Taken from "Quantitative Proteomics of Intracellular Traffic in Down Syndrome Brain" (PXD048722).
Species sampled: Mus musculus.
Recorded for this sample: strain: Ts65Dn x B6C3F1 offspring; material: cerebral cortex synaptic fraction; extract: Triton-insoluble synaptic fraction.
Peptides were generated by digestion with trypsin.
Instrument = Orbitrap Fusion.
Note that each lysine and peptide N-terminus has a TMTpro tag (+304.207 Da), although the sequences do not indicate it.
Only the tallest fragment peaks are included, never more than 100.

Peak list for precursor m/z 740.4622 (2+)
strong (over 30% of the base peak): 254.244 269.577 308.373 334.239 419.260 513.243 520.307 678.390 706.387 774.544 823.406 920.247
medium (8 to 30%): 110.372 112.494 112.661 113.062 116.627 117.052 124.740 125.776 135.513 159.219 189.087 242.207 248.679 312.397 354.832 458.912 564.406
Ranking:
1) NTWPILK	0.90
Modifications: only the fixed ones
Calculated mass: 1478.9106 Da
Cleavages seen: 4 of 6
Protein: Phosphatidylinositol 4,5-bisphosphate 5-phosphatase A (Inpp5j, P59644)
Organism: Mus musculus
Precursor neutral mass: 1478.910 Da
Order not fixed by the main ion series: P4-I5, L6-K7
Fragment annotation: b1 419.26, b2 520.31, y2 564.41, a3 678.39, b3 706.39, y4 774.54